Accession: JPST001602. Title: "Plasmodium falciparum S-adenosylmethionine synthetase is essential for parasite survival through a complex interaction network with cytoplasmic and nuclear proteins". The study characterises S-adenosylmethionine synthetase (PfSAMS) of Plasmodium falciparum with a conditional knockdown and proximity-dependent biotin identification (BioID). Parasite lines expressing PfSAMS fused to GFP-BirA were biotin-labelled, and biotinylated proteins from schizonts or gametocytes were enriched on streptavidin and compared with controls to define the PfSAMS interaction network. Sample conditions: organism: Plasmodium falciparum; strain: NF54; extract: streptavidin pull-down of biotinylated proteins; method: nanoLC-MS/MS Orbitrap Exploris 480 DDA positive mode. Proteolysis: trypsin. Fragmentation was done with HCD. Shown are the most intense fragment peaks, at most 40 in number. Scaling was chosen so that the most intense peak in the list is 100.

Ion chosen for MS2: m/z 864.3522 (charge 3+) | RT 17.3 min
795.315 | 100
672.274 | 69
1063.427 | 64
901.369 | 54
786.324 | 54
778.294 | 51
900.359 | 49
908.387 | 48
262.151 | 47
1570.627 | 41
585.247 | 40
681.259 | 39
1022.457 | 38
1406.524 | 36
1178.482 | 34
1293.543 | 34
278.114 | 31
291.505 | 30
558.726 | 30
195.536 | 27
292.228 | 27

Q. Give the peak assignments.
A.
262.151  y2
585.247  y4
672.274  y5
786.324  y6
900.359  y7
1063.427  y8
1406.524  y11
681.259  b6
795.315  b7
908.387  b8
1022.457  b9
778.294  b7-NH3
278.114  internal NY
901.369  y7 isotope

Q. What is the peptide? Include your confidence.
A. NSHNNNNINYNNDYNNSYC[Carbamidomethyl]SR
Confidence: almost certain

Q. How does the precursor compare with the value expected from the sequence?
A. By calculation the m/z is 864.3498, which means an error of +2.8 ppm.

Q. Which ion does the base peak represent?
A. The identity of the m/z 795.315 peak is b7: the first 7 residues (NSHNNNN), charge 1+.

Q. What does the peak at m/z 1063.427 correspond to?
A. The ion at m/z 1063.427 is y8, corresponding to the last 8 residues (YNNSYCSR), charge 1+.